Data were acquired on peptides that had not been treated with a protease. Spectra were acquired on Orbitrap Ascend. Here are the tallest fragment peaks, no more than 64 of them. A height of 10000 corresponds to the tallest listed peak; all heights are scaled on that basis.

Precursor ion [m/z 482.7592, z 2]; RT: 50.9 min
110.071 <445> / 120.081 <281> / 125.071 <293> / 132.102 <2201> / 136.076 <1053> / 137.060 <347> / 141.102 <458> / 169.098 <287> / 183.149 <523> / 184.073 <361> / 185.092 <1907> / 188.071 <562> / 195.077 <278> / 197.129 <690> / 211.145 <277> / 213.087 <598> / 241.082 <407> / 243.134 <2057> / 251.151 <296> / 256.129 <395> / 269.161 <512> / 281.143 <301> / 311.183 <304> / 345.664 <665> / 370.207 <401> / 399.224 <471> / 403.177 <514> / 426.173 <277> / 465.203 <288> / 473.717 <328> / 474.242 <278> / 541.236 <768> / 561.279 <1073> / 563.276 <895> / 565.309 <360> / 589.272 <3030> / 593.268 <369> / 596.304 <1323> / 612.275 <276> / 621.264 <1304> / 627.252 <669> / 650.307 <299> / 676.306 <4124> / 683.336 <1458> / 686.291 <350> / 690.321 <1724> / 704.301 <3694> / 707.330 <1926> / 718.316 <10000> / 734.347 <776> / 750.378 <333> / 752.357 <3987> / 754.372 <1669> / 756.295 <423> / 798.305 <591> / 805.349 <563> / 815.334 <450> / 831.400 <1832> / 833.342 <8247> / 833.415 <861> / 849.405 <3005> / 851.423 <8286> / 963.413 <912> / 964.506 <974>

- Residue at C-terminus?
  The residue is leucine or isoleucine (L/I).

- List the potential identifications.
  LPASPETHL
Est. probability: 99%

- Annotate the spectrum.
  110.071 → H immonium
132.102 → y1
183.149 → a2
211.145 → b2
251.151 → y2-H2O
256.129 → int PAS
269.161 → y2
370.207 → y3
474.242 → parent-NH3^2
596.304 → y5
683.336 → y6
754.372 → y7
833.415 → b8
851.423 → y8
964.506 → parent

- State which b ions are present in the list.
  b2 and b8.

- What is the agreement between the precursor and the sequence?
  That is an error of +1.3 ppm, since the calculated m/z is 482.7585.

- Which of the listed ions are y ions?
  y1, y2, y3, y5, y6, y7 and y8.